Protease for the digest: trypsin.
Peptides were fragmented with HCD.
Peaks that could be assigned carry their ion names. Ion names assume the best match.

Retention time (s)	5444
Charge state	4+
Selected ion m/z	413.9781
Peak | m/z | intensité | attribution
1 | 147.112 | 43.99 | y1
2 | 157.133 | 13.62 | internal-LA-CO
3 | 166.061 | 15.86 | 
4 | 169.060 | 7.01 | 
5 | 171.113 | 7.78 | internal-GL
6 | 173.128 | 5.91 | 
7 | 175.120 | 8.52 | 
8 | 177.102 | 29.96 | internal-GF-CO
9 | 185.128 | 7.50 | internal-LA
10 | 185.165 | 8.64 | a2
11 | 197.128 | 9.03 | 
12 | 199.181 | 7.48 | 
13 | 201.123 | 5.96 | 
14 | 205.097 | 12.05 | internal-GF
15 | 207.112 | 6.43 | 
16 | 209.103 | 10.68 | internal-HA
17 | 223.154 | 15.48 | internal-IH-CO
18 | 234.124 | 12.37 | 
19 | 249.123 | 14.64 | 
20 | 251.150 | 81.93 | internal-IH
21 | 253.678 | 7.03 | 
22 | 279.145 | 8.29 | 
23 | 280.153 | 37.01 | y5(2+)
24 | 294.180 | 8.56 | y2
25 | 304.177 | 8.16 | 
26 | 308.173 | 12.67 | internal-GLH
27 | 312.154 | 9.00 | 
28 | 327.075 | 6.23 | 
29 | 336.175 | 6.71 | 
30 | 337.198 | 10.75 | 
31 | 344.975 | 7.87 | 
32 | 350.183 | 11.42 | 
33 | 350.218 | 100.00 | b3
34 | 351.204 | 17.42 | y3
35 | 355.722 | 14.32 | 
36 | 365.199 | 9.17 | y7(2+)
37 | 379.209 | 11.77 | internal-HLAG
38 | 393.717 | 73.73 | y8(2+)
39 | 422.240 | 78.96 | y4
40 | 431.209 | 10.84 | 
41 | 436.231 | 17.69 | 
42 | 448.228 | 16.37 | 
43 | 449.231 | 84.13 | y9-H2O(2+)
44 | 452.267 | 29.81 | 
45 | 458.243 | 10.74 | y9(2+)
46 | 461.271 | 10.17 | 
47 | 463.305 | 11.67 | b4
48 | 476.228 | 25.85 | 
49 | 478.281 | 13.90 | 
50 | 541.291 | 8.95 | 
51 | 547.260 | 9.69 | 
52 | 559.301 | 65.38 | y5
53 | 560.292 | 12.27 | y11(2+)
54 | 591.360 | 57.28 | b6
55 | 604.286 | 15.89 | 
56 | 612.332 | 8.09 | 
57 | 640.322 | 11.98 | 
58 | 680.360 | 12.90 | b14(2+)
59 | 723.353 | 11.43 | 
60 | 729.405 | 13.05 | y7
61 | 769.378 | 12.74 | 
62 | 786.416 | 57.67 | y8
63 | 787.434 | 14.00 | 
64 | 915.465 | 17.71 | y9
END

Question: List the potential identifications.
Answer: VIHLAGFEGGLHAGFK
ID confidence: 99%
Close rivals: nothing close

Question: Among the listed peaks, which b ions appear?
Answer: b3, b4, b6 and b14.

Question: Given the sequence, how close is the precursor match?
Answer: By calculation the m/z is 413.9781, which means an error of -0.1 ppm.